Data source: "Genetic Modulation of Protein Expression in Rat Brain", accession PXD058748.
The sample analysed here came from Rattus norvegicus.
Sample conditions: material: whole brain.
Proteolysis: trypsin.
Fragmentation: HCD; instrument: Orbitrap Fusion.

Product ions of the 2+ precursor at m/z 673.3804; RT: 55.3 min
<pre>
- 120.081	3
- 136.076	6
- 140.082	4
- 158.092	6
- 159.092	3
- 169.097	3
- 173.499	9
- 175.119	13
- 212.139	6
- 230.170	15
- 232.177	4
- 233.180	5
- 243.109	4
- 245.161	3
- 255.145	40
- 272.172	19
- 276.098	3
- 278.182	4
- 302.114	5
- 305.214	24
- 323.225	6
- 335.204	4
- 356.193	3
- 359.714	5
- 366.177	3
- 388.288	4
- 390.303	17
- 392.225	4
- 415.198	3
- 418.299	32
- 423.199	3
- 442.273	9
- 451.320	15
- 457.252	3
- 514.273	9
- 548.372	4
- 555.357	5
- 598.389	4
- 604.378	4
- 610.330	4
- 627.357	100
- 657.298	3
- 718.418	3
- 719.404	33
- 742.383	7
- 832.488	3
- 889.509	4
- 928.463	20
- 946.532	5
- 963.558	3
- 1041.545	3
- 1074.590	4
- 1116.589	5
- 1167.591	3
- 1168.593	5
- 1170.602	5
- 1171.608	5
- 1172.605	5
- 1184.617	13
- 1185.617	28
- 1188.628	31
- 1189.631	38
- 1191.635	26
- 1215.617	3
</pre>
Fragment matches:
m/z 175.119: y1 +R
m/z 272.172: y2 +P
m/z 457.252: y4 +GQ
m/z 514.273: y5 +G
m/z 627.357: y6 +I
m/z 742.383: y7 +D
m/z 928.463: y8 +W
m/z 418.299: b1 +(tmtpro)-I
m/z 604.378: b2 +W
m/z 719.404: b3 +D
m/z 832.488: b4 +I
m/z 889.509: b5 +G
m/z 946.532: b6 +G
m/z 1074.590: b7 +Q
m/z 158.092: y1-NH3
m/z 255.145: y2-NH3
m/z 610.330: y6-NH3
m/z 390.303: a1
m/z 243.109: int. GGQ
m/z 302.114: int. WD
m/z 356.193: int. IGGQ
m/z 415.198: int. WDI
m/z 159.092: imm. W
m/z 305.214: whole tag
Proposed peptides:
* (tmtpro)-IWDIGGQPR (tentative, 50%)
* (tmtpro)-LWDIGGQPR (tentative, 50%)
I/L variants: identical fragment masses.
Neutral mass: 1344.746 Da